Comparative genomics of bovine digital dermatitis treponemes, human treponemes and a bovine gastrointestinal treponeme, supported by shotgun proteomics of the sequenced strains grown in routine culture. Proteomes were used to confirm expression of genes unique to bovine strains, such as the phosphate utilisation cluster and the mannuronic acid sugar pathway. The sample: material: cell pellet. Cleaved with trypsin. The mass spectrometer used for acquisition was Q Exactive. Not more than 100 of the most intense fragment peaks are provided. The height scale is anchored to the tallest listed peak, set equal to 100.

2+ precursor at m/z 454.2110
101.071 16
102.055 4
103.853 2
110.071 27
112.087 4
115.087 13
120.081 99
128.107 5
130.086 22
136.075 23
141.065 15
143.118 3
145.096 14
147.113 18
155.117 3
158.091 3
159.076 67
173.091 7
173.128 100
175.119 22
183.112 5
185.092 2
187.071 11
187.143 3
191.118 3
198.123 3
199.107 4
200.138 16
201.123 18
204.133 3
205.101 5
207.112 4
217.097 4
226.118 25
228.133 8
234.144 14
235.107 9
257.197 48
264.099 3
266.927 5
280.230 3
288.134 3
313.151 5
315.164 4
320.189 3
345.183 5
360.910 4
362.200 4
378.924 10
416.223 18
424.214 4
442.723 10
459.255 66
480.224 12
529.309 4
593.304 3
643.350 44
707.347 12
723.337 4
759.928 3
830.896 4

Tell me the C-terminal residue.
The residue is lysine (K).

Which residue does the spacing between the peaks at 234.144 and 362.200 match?
The observed gap, 128.056, agrees with the residue mass of glutamine (Q), 128.059.

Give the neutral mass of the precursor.
Mass (neutral) 906.407 Da, computed as (m/z − 1.00728) × 2.

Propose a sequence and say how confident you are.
{"DAFDPQSK": 0.95}

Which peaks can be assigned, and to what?
  101.071 imm(Q)
  120.081 imm(F)
  130.086 y1-NH3
  147.113 y1
  159.076 a2
  187.071 b2
  234.144 y2
  313.151 int PQS
  362.200 y3
  459.255 y4

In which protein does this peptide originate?
Oligopeptide transport system permease protein OppC (FUT82_11295, A0A0B7GPW9, Treponema phagedenis), residues 350 to 357; it is shared, with other genes numbering 1.

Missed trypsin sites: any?
None present.